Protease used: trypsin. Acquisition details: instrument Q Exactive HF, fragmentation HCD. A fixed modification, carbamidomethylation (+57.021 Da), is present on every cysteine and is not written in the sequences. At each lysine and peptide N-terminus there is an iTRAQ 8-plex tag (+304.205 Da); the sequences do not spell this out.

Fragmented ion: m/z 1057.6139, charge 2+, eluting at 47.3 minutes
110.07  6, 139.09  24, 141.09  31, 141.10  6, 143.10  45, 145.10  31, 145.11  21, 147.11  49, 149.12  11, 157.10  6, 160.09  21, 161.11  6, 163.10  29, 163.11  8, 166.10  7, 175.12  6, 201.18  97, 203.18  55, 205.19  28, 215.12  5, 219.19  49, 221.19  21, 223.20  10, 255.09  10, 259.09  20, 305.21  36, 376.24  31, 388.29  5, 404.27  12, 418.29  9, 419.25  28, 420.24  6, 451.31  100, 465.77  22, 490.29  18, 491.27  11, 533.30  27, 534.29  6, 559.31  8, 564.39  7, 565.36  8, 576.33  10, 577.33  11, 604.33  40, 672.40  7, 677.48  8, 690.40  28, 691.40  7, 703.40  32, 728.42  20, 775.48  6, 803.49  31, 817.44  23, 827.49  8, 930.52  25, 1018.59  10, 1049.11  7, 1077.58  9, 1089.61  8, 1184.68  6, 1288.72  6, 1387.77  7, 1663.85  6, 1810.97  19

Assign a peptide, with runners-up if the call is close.
#1 NNAVNLFCSLLLK 99%

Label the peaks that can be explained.
451.31 y1, 564.39 y2, 677.48 y3, 1184.68 y7, 419.25 b1, 533.30 b2, 604.33 b3, 703.40 b4, 817.44 b5, 930.52 b6, 1077.58 b7, 576.33 a3, 1049.11 parent-NH3++, 305.21 whole tag

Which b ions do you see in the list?
b1, b2, b3, b4, b5, b6 and b7.

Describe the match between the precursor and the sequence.
The calculated value is m/z 1057.6162, and the resulting error is -2.2 ppm.

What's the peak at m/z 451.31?
m/z 451.31 corresponds to y1, i.e. the last residue (K), charge 1+.